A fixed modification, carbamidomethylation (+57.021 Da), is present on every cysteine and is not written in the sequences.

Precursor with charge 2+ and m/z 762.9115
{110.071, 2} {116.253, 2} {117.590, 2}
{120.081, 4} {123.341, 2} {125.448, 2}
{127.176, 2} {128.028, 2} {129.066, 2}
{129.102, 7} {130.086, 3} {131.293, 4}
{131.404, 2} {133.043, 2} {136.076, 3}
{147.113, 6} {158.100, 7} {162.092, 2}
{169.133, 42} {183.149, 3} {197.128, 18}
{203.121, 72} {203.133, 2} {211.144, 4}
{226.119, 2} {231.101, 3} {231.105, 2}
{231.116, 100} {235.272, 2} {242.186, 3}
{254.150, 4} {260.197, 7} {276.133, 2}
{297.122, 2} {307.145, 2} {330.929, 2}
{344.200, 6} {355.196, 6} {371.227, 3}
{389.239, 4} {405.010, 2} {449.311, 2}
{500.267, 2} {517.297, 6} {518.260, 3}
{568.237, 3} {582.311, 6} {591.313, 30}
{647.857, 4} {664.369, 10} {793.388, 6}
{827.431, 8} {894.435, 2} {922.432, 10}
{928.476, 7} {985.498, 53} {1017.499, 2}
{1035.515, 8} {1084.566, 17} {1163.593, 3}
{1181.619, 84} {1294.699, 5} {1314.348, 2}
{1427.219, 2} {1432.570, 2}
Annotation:
147.113	y1 +K
260.197	y2 +L
389.239	y3 +E
517.297	y4 +Q
664.369	y5 +F
827.431	y6 +Y
928.476	y7 +T
985.498	y8 +G
1084.566	y9 +V
1181.619	y10 +P
591.313	y10^2
1294.699	y11 +I
647.857	y11^2
231.116	b2 +MV
344.200	b3 +I
129.102	y1-18
130.086	y1-17
242.186	y2-18
371.227	y3-18
500.267	y4-17
582.311	y10-18^2
203.121	a2
169.133	PV-28 internal
183.149	IP-28 internal
197.128	PV internal
211.144	IP internal
254.150	PVG internal
276.133	FQ internal
355.196	PVGT internal
518.260	FQEL internal
568.237	YFQE internal
120.081	imm(F)
136.076	imm(Y)
Proposed sequence: MVIPVGTYFQELK
Est. probability: 99%
Next best: none found
PTMs: none | Error: +1.7 ppm | Backbone bonds with an ion: 11 of 12 | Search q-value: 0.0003

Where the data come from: Recorded for this sample: organism: Brassica napus; material: rapeseed protein isolate; extract: alkaline extraction, acid precipitation, soluble at pH 7.2, ultrafiltration 3 kDa. Proteolytic enzyme: trypsin. Mass spectrometer Orbitrap Exploris 480, fragmentation HCD.